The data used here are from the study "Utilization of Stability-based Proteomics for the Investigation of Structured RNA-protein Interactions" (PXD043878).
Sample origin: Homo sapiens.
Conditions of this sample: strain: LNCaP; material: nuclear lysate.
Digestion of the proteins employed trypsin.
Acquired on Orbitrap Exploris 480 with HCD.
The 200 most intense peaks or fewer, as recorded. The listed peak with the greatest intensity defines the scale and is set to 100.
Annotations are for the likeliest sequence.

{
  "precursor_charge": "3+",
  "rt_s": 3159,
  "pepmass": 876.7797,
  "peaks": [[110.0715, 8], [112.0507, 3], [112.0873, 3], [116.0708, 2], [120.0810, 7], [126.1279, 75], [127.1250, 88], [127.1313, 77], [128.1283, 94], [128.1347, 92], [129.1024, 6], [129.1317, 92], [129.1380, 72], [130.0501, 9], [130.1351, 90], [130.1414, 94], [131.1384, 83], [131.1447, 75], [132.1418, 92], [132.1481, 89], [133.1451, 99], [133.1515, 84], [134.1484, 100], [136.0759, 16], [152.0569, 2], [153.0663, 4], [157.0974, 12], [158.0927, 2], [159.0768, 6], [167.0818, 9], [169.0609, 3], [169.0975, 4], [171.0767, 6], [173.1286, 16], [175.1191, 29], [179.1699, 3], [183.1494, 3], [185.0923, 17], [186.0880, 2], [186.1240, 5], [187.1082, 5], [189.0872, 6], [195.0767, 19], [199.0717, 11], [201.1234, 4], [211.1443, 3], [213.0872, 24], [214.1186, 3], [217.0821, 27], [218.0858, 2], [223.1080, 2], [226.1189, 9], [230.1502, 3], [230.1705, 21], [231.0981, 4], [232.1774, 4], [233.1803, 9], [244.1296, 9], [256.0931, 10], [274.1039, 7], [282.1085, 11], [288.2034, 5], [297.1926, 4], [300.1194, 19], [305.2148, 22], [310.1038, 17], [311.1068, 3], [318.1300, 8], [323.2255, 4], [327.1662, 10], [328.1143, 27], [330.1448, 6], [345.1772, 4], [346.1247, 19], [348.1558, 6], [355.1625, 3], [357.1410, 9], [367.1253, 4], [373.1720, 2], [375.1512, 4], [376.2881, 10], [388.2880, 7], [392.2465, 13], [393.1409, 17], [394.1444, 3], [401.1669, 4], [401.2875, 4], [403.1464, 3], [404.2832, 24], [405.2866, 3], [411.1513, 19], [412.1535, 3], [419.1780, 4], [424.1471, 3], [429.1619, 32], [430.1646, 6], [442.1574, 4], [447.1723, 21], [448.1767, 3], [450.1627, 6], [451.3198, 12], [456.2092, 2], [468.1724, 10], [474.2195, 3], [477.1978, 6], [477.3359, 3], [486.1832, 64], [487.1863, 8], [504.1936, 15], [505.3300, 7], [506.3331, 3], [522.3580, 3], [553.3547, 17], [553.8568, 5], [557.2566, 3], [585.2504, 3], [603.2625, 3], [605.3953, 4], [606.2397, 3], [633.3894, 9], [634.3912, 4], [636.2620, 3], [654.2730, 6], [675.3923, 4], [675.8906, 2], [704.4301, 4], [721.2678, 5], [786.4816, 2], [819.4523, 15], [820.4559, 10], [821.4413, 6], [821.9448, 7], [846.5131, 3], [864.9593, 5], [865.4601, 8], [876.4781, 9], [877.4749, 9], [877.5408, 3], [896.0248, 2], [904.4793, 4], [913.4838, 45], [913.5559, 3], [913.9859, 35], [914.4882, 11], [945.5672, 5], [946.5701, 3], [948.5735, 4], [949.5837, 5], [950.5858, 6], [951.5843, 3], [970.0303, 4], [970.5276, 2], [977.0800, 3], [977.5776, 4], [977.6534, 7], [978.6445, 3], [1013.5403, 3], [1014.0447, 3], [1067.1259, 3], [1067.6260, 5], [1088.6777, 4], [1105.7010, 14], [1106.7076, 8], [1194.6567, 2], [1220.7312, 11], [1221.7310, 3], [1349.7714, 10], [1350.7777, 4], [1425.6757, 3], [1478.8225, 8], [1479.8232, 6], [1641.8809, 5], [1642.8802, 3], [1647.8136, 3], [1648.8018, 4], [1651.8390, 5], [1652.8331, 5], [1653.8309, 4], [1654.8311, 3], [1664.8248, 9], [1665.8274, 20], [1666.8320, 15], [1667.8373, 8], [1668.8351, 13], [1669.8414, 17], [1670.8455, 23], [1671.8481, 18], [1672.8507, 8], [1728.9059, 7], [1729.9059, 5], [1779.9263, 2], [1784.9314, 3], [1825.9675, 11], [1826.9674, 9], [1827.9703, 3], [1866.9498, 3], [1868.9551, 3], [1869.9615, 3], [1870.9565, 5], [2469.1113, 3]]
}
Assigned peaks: y(1) +R = 175.12 | y(2) +I = 288.20 | y(3) +L = 401.29 | y(7) = 1105.70 | y(7)(2+) = 553.35 | y(8) +D = 1220.73 | y(9) +E = 1349.77 | y(9)(2+) = 675.39 | y(10) +E = 1478.82 | y(11) +Y = 1641.88 | y(11)(2+) = 821.44 | y(12) +S = 1728.91 | y(12)(2+) = 864.96 | y(13) +P = 1825.97 | y(13)(2+) = 913.48 | y(14)(2+) +L = 970.03 | y(15)(2+) +S = 1013.54 | b(2) +[+42.0106]-ST = 231.10 | b(3) +D = 346.12 | b(4) +T = 447.17 | b(5) +G = 504.19 | b(6) +V = 603.26 | y(1)-17 = 158.09 | y(7)-17 = 1088.68 | y(13)-18(2+) = 904.48 | b(2)-18 = 213.09 | b(3)-18 = 328.11 | b(4)-18 = 429.16 | b(5)-18 = 486.18 | b(6)-18 = 585.25 | a(3) = 318.13 | a(4) = 419.18 | GVS-18 internal = 226.12 | GVS internal = 244.13 | DTG-18 internal = 256.09 | DTG internal = 274.10 | PSY-18 internal = 330.14 | TGVS internal = 345.18 | PSY internal = 348.16 | DTGV internal = 373.17 | TDTG internal = 375.15 | PSYE internal = 477.20 | PSYEE internal = 606.24 | PSYEED internal = 721.27 | imm(R-17) = 112.09 | imm(Y) = 136.08 | cleaved tag = 305.21 | tag reporter = 126.13 | tag reporter = 127.13 | tag reporter = 127.13 | tag reporter = 128.13 | tag reporter = 128.13 | tag reporter = 129.13 | tag reporter = 129.14 | tag reporter = 130.14 | tag reporter = 130.14 | tag reporter = 131.14 | tag reporter = 131.14 | tag reporter = 132.14 | tag reporter = 132.15 | tag reporter = 133.15 | tag reporter = 133.15 | tag reporter = 134.15 | b(4)-18+i = 430.16 | b(4)+i = 448.18 | b(5)-18+i = 487.19 | y(7)(2+)+i = 553.86 | y(9)(2+)+i = 675.89 | y(11)(2+)+i = 821.94 | y(12)(2+)+i = 865.46 | y(13)(2+)+i = 913.99 | y(13)(2+)+2i = 914.49 | y(14)(2+)+i = 970.53 | y(15)(2+)+i = 1014.04 | y(7)+i = 1106.71 | y(8)+i = 1221.73 | y(9)+i = 1350.78 | y(10)+i = 1479.82 | y(11)+i = 1642.88 | y(12)+i = 1729.91 | y(13)+i = 1826.97 | y(13)+2i = 1827.97
Best hit: [+42.0106]-STDTGVSLPSYEEDQGSK[+304.2071]LIR (prob. 99%)
Modifications: acetylation on the N-terminus and a TMTpro tag on K18; Elemental formula: C106[13C]7H183N27[15N]2O42; Monoisotopic mass: 2627.3251 Da; Precursor error: -3.0 ppm; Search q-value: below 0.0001; Residues whose order the peaks leave open: S1-T2, Q15-K18